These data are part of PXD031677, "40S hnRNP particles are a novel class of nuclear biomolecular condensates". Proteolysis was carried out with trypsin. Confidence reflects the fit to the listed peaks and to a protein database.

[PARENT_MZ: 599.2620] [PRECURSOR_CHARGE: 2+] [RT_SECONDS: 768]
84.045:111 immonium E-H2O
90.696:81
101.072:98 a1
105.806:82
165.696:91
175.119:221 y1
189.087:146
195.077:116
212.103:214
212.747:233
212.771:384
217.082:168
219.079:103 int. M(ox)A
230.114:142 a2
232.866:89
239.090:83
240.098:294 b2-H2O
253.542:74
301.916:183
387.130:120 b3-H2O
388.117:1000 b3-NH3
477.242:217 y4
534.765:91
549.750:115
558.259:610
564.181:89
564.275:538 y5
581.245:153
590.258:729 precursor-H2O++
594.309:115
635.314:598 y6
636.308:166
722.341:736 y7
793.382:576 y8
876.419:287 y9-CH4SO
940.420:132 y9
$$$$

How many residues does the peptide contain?
Length: 11 residues.

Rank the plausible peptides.
QEM(ox)ASASSSQR
ID confidence: confident, 99%

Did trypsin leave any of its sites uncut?
No, none.

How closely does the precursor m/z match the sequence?
The calculated m/z comes out at 599.2619, for an error of +0.2 ppm.